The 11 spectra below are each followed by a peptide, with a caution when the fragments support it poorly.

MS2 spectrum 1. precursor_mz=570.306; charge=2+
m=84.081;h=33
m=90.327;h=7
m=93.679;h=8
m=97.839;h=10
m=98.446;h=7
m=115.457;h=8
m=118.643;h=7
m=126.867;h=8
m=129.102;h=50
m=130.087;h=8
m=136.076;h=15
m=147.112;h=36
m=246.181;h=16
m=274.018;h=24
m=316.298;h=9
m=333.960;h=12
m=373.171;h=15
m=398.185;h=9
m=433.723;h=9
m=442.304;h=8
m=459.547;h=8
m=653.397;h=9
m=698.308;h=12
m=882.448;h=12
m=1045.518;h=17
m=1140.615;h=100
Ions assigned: imm. K-17 = 84.081 | y1-18 = 129.102 | y1-17 = 130.087 | y1 = 147.112 | y2 = 246.181 | b3 = 373.171 | b7(2+) = 398.185 | y4 = 442.304 | y6 = 653.397 | b6 = 698.308
Candidate: KT[Formyl]DNPNPVVK (0.55); [Formyl]-KTDNPNPVVK (0.35)
Localization is not certain.

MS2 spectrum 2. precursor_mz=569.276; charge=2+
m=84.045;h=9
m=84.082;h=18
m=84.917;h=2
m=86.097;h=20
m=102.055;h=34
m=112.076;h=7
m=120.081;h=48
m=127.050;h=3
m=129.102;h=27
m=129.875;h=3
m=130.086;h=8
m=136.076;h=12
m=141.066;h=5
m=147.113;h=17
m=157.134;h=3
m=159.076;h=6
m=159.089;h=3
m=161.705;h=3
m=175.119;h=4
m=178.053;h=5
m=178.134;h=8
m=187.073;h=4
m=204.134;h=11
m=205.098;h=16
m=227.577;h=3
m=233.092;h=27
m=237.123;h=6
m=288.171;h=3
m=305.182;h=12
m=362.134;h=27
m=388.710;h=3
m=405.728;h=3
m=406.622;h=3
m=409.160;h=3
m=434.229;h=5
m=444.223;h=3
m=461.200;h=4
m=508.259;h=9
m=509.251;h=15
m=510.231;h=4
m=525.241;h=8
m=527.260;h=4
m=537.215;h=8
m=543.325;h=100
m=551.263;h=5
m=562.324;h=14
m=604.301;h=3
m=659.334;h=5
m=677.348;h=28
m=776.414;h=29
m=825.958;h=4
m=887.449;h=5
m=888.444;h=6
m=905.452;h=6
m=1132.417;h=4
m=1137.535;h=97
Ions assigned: imm. E-18 = 84.045 | imm. K-17 = 84.082 | imm. E = 102.055 | imm. F = 120.081 | y1-18 = 129.102 | y1-17 = 130.086 | y1 = 147.113 | y2 = 204.134 | a2 = 205.098 | b2 = 233.092 | y3 = 305.182 | b3 = 362.134 | y7(2+) = 388.710 | y4 = 434.229 | y8-18(2+) = 444.223 | b4 = 461.200 | y5 = 562.324 | y6-18 = 659.334 | y6 = 677.348 | y7 = 776.414 | y8-18 = 887.449 | y8 = 905.452 | prec = 1137.535
Candidate: [Formyl]-GFEVDKETGK (0.85)

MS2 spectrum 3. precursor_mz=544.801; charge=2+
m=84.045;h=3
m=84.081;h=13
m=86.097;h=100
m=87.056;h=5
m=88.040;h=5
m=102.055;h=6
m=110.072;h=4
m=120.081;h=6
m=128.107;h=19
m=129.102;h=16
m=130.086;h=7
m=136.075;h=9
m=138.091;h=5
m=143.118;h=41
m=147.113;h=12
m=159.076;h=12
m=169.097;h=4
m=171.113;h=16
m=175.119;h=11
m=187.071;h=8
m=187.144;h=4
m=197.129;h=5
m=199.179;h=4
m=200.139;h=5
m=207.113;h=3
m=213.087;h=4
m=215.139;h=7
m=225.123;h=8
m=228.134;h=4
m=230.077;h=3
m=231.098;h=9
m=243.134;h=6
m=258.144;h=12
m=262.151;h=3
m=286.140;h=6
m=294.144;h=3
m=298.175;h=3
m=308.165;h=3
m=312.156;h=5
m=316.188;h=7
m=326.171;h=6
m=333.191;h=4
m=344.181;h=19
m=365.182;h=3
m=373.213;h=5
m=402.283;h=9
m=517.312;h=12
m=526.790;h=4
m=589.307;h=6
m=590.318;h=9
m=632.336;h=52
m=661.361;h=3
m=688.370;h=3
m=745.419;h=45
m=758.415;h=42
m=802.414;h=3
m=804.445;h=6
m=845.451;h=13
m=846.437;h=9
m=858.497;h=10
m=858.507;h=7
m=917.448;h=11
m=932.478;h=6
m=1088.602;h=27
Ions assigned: imm. K-17 = 84.081 | imm. L/I = 86.097 | imm. D = 88.040 | y1 = 175.119 | b2-18 = 213.087 | b2 = 231.098 | a3 = 316.188 | b3-18 = 326.171 | b3 = 344.181 | y6(2+) = 373.213 | y3 = 402.283 | y4 = 517.312 | y5 = 632.336 | y6 = 745.419 | y7 = 858.507 | prec = 1088.602
Candidate: TT[Formyl]LIDDKVR (0.40); [Formyl]-TTLIDDKVR (0.40); T[Formyl]TLIDDKVR (0.10)
Localization is not certain.

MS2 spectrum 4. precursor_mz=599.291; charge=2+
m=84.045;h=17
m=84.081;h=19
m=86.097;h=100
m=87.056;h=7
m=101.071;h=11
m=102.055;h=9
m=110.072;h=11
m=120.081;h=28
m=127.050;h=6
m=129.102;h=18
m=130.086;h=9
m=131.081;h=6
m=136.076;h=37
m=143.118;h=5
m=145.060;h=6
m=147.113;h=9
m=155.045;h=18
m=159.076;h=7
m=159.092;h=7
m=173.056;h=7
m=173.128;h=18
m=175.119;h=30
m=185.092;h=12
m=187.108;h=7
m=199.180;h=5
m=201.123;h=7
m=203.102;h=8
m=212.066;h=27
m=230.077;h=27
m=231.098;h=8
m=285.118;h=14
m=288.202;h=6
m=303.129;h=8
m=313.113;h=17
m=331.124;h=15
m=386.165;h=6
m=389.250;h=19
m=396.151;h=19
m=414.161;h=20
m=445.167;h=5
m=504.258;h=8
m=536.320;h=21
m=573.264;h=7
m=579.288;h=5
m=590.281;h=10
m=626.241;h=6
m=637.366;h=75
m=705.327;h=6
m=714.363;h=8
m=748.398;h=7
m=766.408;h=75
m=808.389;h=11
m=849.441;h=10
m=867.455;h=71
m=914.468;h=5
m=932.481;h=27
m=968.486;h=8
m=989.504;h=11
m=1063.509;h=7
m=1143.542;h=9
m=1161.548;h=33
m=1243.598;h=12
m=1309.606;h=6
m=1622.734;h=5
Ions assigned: imm. E-18 = 84.045 | imm. L/I = 86.097 | imm. E = 102.055 | imm. F = 120.081 | GT-28 internal = 131.081 | a2 = 145.060 | b2-18 = 155.045 | GT internal = 159.076 | b2 = 173.056 | y1 = 175.119 | TT-18 internal = 185.092 | TT internal = 203.102 | b3-18 = 212.066 | b3 = 230.077 | TE internal = 231.098 | y2 = 288.202 | a4 = 303.129 | b4-18 = 313.113 | b4 = 331.124 | y3 = 389.250 | b5-18 = 414.161 | y9-18(2+) = 504.258 | y4 = 536.320 | prec-18(2+) = 590.281 | y5 = 637.366 | y6-18 = 748.398 | y6 = 766.408 | y7-18 = 849.441 | y7 = 867.455
Candidate: [Formyl]-GSGTTETFTIR (0.80); GS[Formyl]GTTETFTIR (0.05)
Localization is not certain.
Taxon: Flavobacterium johnsoniae

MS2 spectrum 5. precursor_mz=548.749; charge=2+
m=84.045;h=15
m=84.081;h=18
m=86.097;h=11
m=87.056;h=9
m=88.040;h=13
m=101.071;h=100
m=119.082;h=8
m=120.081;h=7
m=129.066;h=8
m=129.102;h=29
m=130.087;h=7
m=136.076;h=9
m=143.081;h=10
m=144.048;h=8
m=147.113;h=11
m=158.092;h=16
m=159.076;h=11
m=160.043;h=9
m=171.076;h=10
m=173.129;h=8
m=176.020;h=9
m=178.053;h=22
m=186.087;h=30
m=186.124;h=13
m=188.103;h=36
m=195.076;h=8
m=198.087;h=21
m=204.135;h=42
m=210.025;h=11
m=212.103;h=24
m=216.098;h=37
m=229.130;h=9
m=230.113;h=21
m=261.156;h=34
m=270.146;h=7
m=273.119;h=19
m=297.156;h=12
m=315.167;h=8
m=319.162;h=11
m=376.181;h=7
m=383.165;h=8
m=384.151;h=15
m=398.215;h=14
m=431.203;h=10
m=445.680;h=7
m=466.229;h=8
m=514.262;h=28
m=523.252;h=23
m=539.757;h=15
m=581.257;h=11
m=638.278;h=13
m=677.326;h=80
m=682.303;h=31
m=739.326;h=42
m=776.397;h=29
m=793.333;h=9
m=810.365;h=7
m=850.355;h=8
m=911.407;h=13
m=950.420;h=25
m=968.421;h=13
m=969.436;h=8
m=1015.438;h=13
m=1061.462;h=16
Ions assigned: imm. Q-17 = 84.045 | imm. K-17 = 84.081 | imm. D = 88.040 | a2 = 101.071 | imm. F = 120.081 | b2 = 129.066 | y1-18 = 129.102 | y1-17 = 130.087 | y1 = 147.113 | y2-18 = 186.124 | y2 = 204.135 | b3-18 = 212.103 | b3 = 230.113 | y3 = 376.181 | y4 = 523.252 | y5 = 638.278 | y6 = 739.326 | y7-17 = 850.355 | y8-18 = 950.420
Candidate: AGTQTDFD[Carbamidomethyl]GK (0.45); AGTQTD[Carbamidomethyl]FDGK (0.30); [Carbamidomethyl]-AGTQTDFDGK (0.15)
Localization is not certain.
Taxon: Flavobacterium johnsoniae

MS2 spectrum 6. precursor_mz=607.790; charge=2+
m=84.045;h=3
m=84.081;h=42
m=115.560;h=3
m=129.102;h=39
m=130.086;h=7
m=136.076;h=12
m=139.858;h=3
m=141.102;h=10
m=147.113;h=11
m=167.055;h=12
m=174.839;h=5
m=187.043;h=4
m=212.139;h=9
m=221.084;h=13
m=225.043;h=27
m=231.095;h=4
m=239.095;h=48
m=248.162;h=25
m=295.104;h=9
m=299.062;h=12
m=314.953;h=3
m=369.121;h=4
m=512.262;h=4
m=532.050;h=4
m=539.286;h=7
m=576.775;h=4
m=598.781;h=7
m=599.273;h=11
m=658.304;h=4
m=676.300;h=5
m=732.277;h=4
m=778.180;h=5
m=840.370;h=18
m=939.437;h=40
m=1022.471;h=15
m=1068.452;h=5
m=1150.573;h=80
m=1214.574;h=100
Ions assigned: imm. E-18 = 84.045 | imm. K-17 = 84.081 | y1-18 = 129.102 | y1-17 = 130.086 | imm. Y = 136.076 | y1 = 147.113 | b2-64 = 212.139 | y2 = 248.162 | y4 = 539.286 | prec-18(2+) = 598.781 | prec-17(2+) = 599.273 | b5 = 676.300 | y6 = 840.370 | y7 = 939.437 | y8-64 = 1022.471 | b8 = 1068.452 | prec = 1214.574
Candidate: KM[Oxidation]VD[Carbamidomethyl]EYQTK (0.40); KM[Oxidation]VDE[Carbamidomethyl]YQTK (0.35)
Localization is not certain.

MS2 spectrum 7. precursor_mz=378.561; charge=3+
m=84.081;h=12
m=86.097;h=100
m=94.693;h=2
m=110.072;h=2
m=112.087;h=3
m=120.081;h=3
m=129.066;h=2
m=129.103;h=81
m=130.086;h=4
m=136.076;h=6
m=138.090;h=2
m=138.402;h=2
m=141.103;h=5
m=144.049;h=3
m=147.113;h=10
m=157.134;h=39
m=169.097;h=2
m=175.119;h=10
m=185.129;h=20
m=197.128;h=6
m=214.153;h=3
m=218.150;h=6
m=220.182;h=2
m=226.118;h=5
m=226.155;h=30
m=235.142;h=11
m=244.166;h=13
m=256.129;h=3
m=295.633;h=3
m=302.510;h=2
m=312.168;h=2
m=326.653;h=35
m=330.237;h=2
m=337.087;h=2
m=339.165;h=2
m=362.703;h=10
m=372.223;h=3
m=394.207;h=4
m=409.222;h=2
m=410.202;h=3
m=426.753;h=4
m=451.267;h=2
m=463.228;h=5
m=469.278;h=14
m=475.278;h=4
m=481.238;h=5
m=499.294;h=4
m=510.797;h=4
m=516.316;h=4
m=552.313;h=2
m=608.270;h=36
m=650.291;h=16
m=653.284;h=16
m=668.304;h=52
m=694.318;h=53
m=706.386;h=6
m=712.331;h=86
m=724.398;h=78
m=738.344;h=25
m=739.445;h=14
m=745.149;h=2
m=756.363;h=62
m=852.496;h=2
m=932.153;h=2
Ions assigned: imm. K-17 = 84.081 | imm. L/I = 86.097 | y1-18 = 129.103 | y1-17 = 130.086 | y1 = 147.113 | a2 = 157.134 | b2 = 185.129 | b4-17(2+) = 197.128 | PGA internal = 226.118 | y2-18 = 226.155 | y5(2+) = 235.142 | y2 = 244.166 | PGT internal = 256.129 | y8(2+) = 362.703 | y4 = 372.223 | PGTPG internal = 410.202 | y9(2+) = 426.753 | y5 = 469.278 | y10(2+) = 475.278 | PGTPGA internal = 481.238 | y11(2+) = 510.797 | y6-18 = 552.313 | y8-18 = 706.386 | y8 = 724.398 | y9 = 852.496
Candidate: IAPKPGTPGAPK (0.99)
Taxon: Flavobacterium johnsoniae

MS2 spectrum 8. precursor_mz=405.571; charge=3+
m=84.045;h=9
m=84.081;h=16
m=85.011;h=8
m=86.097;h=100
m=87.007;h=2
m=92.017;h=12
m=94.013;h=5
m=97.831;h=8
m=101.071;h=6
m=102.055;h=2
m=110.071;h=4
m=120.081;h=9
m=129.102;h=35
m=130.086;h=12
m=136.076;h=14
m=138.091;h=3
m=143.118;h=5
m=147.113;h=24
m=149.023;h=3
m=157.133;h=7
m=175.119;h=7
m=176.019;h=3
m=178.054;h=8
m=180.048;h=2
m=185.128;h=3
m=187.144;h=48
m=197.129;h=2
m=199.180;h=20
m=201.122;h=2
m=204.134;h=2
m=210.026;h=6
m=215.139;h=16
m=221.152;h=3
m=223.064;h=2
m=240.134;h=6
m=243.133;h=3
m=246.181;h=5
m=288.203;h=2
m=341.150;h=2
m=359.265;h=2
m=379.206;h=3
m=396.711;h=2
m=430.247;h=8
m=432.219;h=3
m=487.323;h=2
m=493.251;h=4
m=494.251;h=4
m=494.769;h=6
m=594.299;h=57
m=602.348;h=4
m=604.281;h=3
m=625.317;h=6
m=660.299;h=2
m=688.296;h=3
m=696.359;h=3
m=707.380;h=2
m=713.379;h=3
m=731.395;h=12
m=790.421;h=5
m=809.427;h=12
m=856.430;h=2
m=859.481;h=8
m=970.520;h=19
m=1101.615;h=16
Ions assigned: imm. E-18 = 84.045 | imm. K-17 = 84.081 | imm. L/I = 86.097 | imm. Q = 101.071 | imm. E = 102.055 | y1-18 = 129.102 | y1-17 = 130.086 | y1 = 147.113 | a2 = 199.180 | y2 = 246.181 | y3 = 359.265 | y7(2+) = 430.247 | y4 = 487.323 | y8(2+) = 494.769 | y5 = 602.348 | y6-18 = 713.379 | y6 = 731.395 | b7 = 856.430 | y7 = 859.481 | y8-18 = 970.520 | y9 = 1101.615
Candidate: LLEKEDQIVK (0.99)
Taxon: Flavobacterium johnsoniae

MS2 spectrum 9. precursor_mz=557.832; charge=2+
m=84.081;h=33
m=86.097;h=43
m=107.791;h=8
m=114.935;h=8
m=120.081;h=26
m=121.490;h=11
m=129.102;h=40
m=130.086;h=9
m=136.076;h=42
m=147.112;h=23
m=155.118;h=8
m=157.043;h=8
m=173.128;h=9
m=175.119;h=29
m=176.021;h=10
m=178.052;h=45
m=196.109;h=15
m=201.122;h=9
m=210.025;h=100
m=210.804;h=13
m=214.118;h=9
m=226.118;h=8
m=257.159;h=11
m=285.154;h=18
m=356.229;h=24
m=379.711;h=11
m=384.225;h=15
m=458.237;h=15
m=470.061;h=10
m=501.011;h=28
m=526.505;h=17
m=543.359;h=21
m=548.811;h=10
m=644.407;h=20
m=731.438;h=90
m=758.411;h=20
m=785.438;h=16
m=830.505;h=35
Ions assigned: imm. K-17 = 84.081 | a1 = 129.102 | y1 = 175.119 | b2-18 = 196.109 | b2 = 214.118 | a3 = 257.159 | b3 = 285.154 | y3-17 = 356.229 | b4 = 384.225 | y5 = 543.359 | y6 = 644.407 | y7 = 731.438 | y8 = 830.505
Candidate: [Formyl]-KGAVSTAVVVR (0.45); K[Formyl]GAVSTAVVVR (0.10)
Localization is not certain.

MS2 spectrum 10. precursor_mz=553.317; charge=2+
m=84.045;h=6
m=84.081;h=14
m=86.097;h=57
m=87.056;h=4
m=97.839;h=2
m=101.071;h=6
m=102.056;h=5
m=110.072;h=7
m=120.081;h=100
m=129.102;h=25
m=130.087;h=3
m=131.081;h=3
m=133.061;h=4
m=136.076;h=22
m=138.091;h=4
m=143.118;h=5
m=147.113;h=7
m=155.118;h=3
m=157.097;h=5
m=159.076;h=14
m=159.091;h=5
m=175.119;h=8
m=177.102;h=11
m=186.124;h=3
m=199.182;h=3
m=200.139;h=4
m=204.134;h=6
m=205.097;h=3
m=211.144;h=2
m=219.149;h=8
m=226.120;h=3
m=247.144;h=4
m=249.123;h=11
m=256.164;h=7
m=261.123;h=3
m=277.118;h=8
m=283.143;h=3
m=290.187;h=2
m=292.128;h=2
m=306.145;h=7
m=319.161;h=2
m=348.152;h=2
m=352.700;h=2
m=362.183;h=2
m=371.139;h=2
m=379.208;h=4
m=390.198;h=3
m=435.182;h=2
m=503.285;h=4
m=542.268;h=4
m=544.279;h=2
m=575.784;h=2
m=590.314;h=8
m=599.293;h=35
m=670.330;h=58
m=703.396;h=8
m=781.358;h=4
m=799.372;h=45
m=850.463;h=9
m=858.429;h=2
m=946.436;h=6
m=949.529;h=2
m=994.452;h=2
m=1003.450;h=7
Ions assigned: imm. K-17 = 84.081 | imm. L/I = 86.097 | imm. F = 120.081 | a2 = 129.102 | y1-17 = 130.087 | y1 = 147.113 | b2 = 157.097 | b3 = 256.164 | y2 = 319.161 | y3 = 390.198 | y4 = 503.285 | y5 = 590.314 | y6 = 703.396 | y7 = 850.463 | y8 = 949.529
Candidate: GVVFISIAD[Carbamidomethyl]K (0.75)

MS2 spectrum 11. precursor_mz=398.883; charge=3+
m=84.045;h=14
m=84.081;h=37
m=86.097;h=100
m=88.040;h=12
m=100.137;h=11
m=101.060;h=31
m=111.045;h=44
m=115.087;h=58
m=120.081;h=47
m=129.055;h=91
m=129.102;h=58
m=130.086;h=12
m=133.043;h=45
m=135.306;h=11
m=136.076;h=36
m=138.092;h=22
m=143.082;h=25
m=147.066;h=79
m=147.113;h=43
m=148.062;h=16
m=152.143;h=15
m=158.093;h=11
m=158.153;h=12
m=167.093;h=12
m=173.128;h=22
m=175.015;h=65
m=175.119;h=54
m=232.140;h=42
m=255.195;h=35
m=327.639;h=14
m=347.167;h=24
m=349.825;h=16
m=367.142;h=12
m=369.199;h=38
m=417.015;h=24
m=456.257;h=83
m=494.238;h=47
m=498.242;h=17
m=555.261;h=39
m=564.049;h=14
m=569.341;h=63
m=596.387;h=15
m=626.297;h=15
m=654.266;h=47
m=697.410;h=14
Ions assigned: imm. E-18 = 84.045 | imm. L/I = 86.097 | y1-17 = 158.093 | y1 = 175.119 | y3 = 369.199 | b3 = 456.257 | y4 = 498.242 | y5 = 555.261 | b4 = 569.341 | y6 = 626.297
Candidate: RLE[Carbamidomethyl]LAGEGHR (0.55); [Carbamidomethyl]-RLELAGEGHR (0.20)
Localization is not certain.

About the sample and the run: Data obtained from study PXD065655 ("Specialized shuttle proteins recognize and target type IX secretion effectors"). Source species: Flavobacterium johnsoniae. The study asks which PorP/SprF-like shuttle proteins recognize Type B C-terminal domains (CTDs) of type IX secretion substrates in Flavobacterium johnsoniae. Strains producing sfGFP fused to various CTDs, or periplasmic sfGFP as a control, were cross-linked and anti-GFP pull-downs were analysed by label-free quantitative proteomics, with three biological replicates each injected three times. Proteolysis: trypsin. Acquisition instrument: Q Exactive Plus. Processing: isotope clusters collapsed and converted to charge 1; other peaks left as measured.